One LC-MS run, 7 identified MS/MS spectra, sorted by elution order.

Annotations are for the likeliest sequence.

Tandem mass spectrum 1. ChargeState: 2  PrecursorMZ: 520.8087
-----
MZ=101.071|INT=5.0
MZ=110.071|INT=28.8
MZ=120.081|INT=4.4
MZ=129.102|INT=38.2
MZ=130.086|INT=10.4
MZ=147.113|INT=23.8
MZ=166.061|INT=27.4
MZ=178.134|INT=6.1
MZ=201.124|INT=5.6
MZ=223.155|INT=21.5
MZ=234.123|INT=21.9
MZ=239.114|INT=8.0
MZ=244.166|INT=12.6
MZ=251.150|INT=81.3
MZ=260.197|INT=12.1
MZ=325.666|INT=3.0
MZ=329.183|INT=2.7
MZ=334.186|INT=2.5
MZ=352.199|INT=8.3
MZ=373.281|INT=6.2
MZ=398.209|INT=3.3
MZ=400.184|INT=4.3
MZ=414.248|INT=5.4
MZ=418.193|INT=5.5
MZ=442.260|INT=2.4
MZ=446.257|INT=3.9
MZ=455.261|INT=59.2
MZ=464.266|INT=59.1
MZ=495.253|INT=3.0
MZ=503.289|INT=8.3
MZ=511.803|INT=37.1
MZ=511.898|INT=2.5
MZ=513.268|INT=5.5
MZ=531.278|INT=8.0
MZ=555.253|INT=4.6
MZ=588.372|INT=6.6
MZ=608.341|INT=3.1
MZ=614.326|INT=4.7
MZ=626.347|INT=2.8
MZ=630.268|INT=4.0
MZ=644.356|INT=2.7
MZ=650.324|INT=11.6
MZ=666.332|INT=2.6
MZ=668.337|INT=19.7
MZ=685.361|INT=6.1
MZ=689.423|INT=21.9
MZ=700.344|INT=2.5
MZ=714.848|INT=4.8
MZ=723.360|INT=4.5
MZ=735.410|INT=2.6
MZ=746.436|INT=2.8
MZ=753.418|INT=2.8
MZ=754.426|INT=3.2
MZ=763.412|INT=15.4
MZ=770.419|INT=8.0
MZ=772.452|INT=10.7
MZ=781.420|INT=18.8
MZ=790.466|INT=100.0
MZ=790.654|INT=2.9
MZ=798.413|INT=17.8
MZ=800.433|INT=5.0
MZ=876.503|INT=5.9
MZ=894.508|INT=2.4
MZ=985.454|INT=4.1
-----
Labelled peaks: 147.113 y1 +K, 260.197 y2 +L, 373.281 y3 +L, 588.372 y5 +SQ, 689.423 y6 +T, 790.466 y7 +T, 464.266 y8++ +H, 251.150 b2 +LH, 352.199 b3 +T, 668.337 b6 +TSQ, 781.420 b7 +L, 894.508 b8 +L, 129.102 y1-H2O, 130.086 y1-NH3, 772.452 y7-H2O, 455.261 y8-H2O++, 334.186 b3-H2O, 650.324 b6-H2O, 325.666 b6-H2O++, 763.412 b7-H2O, 223.155 a2, 511.803 parent-H2O++, 239.114 internal HT, 329.183 internal SQL, 418.193 internal TTSQ, 101.071 Imm-Q, 110.071 Imm-H
Possible sequences: {"LHTTSQLLK": "almost certain"}
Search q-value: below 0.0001
Organism: Akkermansia muciniphila

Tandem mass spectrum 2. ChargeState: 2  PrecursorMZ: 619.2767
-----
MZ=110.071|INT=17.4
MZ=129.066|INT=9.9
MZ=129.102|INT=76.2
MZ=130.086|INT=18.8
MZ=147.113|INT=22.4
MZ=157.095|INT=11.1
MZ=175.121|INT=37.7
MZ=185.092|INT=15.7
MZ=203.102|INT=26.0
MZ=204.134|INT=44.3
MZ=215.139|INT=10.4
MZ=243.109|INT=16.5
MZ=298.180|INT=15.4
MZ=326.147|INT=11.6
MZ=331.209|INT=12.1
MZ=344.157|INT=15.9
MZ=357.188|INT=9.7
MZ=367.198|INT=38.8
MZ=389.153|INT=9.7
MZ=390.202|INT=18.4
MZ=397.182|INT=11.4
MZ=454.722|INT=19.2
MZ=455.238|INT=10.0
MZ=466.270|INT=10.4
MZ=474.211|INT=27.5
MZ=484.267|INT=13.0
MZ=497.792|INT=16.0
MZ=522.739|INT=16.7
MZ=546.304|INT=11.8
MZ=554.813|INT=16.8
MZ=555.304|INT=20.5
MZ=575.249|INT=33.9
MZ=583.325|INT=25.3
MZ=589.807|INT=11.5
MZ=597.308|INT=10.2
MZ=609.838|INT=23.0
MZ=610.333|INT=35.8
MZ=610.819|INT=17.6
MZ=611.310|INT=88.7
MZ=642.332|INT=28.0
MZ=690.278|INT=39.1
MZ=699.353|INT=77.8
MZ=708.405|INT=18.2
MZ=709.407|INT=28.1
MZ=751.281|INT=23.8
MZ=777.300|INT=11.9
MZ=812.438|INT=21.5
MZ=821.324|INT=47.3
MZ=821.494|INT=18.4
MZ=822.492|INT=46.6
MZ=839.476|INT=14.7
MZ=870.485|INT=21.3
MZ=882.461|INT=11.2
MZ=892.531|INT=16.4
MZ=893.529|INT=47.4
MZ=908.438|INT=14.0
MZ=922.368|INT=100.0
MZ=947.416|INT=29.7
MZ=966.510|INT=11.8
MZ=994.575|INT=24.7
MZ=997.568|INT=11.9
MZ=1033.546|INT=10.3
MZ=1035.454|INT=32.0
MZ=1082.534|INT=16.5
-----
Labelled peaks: 175.121 y1 +R, 575.249 y5, 690.278 y6 +D, 821.324 y7 +M, 922.368 y8 +T, 1035.454 y9 +I, 203.102 b2 +TT, 185.092 b2-H2O, 298.180 b3-H2O
Possible sequences: {"TTITMDGNNDR": "almost certain"}
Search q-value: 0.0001
Organism: Akkermansia muciniphila
Probably mixed in: AGNTALNKVYGK, 2+, precursor 618.34. Ions: 129.066 b2, 147.113 y1, 204.134 y2, 243.109 b3, 344.157 b4, 367.198 y3, 708.405 y6, 892.531 y8

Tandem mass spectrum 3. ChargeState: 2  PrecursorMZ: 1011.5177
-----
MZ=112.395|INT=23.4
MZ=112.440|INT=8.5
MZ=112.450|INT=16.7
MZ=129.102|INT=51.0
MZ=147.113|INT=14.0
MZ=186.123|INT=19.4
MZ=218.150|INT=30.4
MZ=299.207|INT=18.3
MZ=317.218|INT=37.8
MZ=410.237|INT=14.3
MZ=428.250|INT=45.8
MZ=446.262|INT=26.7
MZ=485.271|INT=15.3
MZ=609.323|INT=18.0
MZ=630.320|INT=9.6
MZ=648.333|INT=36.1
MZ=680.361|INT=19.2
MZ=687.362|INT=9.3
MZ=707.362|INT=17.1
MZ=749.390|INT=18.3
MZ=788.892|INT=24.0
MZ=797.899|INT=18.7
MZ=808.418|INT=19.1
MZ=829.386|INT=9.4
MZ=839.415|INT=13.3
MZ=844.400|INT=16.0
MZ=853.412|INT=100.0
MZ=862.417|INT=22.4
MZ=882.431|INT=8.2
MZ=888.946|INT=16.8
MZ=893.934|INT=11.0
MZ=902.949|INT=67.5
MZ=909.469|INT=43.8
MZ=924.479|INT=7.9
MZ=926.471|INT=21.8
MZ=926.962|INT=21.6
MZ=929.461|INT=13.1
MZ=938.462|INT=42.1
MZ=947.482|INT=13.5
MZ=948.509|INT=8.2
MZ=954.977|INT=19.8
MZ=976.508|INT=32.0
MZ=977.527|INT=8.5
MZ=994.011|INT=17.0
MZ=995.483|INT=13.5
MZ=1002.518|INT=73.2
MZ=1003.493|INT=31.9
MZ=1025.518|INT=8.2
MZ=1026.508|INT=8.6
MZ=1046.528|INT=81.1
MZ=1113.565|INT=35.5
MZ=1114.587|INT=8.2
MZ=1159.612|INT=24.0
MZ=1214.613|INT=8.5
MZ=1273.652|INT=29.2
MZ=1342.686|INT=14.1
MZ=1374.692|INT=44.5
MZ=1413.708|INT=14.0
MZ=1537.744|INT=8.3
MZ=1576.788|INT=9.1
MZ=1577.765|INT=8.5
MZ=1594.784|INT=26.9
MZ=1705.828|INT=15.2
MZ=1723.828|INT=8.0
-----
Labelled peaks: 147.113 y1 +K, 218.150 y2 +A, 317.218 y3 +V, 446.262 y4 +E, 609.323 y5 +Y, 680.361 y6 +A, 808.418 y7 +Q, 909.469 y8 +T, 1046.528 y9 +H, 1159.612 y10 +I, 1273.652 y11 +N, 1374.692 y12 +T, 1594.784 y14 +GY, 797.899 y14++, 1723.828 y15 +E, 862.417 y15++, 926.471 y16++ +K, 954.977 y17++ +G, 299.207 b3 +LGK, 428.250 b4 +E, 485.271 b5 +G, 648.333 b6 +Y, 749.390 b7 +T, 976.508 b9 +NI, 1113.565 b10 +H, 1214.613 b11 +T, 1342.686 b12 +Q, 1413.708 b13 +A, 707.362 b13++, 1576.788 b14 +Y, 788.892 b14++, 1705.828 b15 +E, 853.412 b15++, 902.949 b16++ +V, 938.462 b17++ +A, 129.102 y1-H2O, 1577.765 y14-NH3, 410.237 b4-H2O, 630.320 b6-H2O, 844.400 b15-H2O++, 893.934 b16-H2O++, 929.461 b17-H2O++, 948.509 a9, 1002.518 parent-H2O++, 186.123 internal GK
Possible sequences: {"LGKEGYTNIHTQAYEVAK": "almost certain"}
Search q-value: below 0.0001
Organism: Akkermansia muciniphila

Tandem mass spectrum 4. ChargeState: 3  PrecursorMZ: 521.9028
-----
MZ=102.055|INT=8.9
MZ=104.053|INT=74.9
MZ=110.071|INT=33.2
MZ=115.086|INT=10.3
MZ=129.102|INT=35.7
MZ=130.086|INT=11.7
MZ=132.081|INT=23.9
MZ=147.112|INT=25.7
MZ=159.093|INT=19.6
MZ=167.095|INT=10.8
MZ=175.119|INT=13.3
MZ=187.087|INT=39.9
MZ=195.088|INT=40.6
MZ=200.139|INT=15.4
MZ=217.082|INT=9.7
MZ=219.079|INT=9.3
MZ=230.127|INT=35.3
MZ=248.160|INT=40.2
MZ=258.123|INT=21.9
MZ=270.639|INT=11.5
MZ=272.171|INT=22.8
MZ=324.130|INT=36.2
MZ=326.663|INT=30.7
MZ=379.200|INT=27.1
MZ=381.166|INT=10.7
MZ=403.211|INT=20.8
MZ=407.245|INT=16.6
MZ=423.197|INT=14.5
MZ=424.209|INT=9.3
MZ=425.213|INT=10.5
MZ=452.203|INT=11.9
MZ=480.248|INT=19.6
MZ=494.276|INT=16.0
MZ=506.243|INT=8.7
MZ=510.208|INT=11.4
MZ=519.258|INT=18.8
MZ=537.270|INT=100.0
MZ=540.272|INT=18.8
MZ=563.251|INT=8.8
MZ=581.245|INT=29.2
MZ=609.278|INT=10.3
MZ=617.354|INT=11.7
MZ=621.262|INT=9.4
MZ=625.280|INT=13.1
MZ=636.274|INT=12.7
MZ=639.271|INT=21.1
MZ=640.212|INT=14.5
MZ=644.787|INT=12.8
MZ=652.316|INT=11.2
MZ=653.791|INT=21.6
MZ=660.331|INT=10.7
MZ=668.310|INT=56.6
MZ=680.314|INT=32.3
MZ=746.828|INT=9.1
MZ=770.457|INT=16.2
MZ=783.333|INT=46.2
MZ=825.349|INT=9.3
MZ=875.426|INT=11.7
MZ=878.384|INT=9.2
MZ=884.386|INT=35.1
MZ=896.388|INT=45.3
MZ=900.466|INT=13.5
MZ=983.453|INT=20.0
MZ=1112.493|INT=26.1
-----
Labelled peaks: 147.112 y1 +K, 248.160 y2 +T, 379.200 y3 +M, 480.248 y4 +T, 537.270 y5 +G, 668.310 y6 +M, 783.333 y7 +D, 884.386 y8 +T, 983.453 y9 +V, 1112.493 y10 +E, 625.280 y11++ +H, 653.791 y12++ +G, 746.828 y13++ +W, 258.123 b2 +AW, 452.203 b4 +GH, 581.245 b5 +E, 680.314 b6 +V, 896.388 b8 +TD, 129.102 y1-H2O, 130.086 y1-NH3, 519.258 y5-H2O, 644.787 y12-H2O++, 878.384 b8-H2O, 230.127 a2, 424.209 a4, 652.316 a6, 195.088 internal GH, 217.082 internal TD, 324.130 internal GHE, 381.166 internal WGH, 423.197 internal GHEV, 510.208 internal WGHE, 102.055 Imm-E, 104.053 Imm-M, 110.071 Imm-H, 159.093 Imm-W
Possible sequences: {"AWGHEVTDMGTMTK": "almost certain"}
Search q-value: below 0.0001
Organism: Akkermansia muciniphila

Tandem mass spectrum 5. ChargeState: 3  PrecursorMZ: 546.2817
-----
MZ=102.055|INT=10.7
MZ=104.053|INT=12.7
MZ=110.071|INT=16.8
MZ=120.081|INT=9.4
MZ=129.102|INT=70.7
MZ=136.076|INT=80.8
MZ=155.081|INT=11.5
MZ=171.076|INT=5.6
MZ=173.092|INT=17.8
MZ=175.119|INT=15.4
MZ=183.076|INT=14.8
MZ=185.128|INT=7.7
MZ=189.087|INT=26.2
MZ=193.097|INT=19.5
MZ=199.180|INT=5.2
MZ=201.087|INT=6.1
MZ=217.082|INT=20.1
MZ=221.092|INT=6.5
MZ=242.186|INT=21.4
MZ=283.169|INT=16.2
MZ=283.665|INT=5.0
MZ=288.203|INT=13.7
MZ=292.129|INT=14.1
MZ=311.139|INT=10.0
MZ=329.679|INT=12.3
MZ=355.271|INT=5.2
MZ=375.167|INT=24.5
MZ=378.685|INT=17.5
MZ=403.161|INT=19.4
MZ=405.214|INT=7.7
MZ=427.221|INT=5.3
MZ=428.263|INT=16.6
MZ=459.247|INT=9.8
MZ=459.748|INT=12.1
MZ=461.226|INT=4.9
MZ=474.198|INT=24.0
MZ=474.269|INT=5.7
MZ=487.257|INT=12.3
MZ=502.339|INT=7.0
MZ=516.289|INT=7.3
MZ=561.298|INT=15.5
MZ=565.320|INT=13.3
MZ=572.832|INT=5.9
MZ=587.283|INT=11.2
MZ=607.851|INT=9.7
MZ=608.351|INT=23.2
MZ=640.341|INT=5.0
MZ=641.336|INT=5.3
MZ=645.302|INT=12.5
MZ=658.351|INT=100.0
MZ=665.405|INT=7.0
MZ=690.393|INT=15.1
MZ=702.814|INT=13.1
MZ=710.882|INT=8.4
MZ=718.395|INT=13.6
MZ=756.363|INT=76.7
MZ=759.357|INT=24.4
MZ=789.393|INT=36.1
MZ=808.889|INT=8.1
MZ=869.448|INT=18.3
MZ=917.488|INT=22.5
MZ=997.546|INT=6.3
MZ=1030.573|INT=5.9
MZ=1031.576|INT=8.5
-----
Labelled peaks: 175.119 y1 +R, 756.363 y7, 378.685 y7++, 869.448 y8 +L, 997.546 y9 +K, 710.882 y12++ +YFL, 217.082 b2 +SE, 189.087 a2, 355.271 internal LKL, 502.339 internal FLKL, 102.055 Imm-E, 120.081 Imm-F, 136.076 Imm-Y
Possible sequences: {"SEYFLKLPGDSQPR": "highly likely"}
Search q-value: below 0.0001
Organism: Akkermansia muciniphila
Probably mixed in: EAGYALIKMPSGEIR, 3+, precursor 545.62. Ions: 201.087 b2, 288.203 y2, 474.269 y4, 561.298 y5, 658.351 y6, 789.393 y7, 917.488 y8, 1030.573 y9

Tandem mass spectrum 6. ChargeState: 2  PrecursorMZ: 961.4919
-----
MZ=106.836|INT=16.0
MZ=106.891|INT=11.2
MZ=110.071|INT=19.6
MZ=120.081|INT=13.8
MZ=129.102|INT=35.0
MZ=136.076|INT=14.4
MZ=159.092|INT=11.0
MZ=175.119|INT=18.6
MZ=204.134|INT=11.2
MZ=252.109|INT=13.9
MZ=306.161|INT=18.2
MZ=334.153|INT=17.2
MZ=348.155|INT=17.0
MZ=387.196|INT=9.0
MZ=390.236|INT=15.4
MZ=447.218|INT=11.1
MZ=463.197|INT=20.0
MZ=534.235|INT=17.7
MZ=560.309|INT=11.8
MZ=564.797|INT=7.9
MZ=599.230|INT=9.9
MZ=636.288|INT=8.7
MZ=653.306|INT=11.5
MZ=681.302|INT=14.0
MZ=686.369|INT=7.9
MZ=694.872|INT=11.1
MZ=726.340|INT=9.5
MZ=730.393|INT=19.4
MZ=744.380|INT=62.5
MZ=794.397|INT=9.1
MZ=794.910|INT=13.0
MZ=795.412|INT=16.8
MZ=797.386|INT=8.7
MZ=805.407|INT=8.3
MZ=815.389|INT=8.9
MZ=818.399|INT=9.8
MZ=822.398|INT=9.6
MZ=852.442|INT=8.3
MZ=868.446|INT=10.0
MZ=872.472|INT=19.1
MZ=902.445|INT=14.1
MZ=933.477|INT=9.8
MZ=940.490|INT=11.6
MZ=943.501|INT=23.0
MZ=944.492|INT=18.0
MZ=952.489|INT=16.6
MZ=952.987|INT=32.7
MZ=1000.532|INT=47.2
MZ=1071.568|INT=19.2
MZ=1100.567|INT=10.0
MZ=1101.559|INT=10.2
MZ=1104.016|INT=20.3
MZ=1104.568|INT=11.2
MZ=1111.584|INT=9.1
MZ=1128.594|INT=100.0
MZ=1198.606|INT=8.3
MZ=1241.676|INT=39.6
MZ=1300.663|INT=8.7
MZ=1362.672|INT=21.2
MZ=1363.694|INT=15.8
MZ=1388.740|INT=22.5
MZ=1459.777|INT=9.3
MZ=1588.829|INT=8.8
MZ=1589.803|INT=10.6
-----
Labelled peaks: 204.134 y2 +GK, 447.218 y4 +NE, 560.309 y5 +I, 822.398 y7 +FD, 387.196 b3 +TER, 902.445 b8, 1100.567 b10 +VV, 1362.672 b12 +FD, 1589.803 b14 +IN, 795.412 b14++, 129.102 y1-H2O, 1363.694 y12-H2O, 952.489 parent-H2O++, 952.987 parent-NH3++, 120.081 Imm-F
Possible sequences: {"TERPGFVDVVFDINEGK": "highly likely"}
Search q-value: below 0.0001
Organism: Akkermansia muciniphila

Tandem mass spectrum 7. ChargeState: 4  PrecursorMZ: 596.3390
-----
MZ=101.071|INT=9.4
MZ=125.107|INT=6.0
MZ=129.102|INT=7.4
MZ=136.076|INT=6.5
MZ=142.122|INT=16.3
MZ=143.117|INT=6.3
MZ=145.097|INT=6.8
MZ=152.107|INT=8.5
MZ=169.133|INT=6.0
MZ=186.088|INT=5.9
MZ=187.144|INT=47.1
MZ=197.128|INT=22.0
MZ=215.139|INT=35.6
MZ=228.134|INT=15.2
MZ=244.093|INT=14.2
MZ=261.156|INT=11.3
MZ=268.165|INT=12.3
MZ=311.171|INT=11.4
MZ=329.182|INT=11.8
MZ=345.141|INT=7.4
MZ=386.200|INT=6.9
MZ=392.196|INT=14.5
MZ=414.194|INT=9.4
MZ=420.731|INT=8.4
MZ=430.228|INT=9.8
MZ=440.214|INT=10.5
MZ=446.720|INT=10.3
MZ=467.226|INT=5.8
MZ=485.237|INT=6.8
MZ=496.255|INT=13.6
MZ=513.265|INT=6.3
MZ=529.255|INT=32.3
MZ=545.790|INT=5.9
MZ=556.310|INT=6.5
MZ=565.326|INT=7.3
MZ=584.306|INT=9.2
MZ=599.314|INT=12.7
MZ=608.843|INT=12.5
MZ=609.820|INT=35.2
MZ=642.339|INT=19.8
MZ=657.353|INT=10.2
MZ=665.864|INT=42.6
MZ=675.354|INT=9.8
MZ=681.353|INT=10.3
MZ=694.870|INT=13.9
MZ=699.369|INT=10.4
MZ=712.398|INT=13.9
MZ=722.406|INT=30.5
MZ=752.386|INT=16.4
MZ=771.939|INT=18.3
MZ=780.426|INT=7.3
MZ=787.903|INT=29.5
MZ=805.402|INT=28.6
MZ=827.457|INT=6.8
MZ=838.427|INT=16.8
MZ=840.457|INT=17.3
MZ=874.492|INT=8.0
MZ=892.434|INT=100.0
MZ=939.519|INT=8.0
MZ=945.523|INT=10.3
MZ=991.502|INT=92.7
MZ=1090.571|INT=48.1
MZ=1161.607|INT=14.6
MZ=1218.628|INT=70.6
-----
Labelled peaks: 675.354 y5, 874.492 y7 +AK, 945.523 y8 +A, 565.326 y10++ +AL, 608.843 y11++ +S, 665.864 y12++ +N, 722.406 y13++ +L, 771.939 y14++ +V, 186.088 b2 +AN, 599.314 b6, 712.398 b7 +L, 840.457 b8 +Q, 420.731 b8++, 939.519 b9 +V, 129.102 y1-H2O, 827.457 y15-NH3++, 386.200 internal LNSA, 101.071 Imm-Q
Possible sequences: {"ANVKDALQVLNSALAAKGWERK": "almost certain"}
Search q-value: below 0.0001
Organism: Akkermansia muciniphila
Probably mixed in: LTADGIGAVVSYIHMGGK, 3+, precursor 596.98. Ions: 215.139 b2, 261.156 y3, 392.196 y4, 529.255 y5, 642.339 y6, 699.369 b8, 805.402 y7, 892.434 y8, 991.502 y9, 1090.571 y10, 1161.607 y11, 1218.628 y12

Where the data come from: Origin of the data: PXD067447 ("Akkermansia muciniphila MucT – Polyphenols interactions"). Source organism: Akkermansia muciniphila ATCC BAA-835. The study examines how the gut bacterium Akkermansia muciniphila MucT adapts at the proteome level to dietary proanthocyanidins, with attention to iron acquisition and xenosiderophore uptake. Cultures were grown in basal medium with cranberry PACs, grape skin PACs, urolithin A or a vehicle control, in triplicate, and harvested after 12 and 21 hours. Recorded for this sample: strain: MucT (ATCC BAA-835); material: cells; medium: basal medium; treatment: vehicle control; time: 21 h. Peptides were produced with trypsin as the protease. How were the spectra acquired? On Orbitrap Exploris 480, using HCD.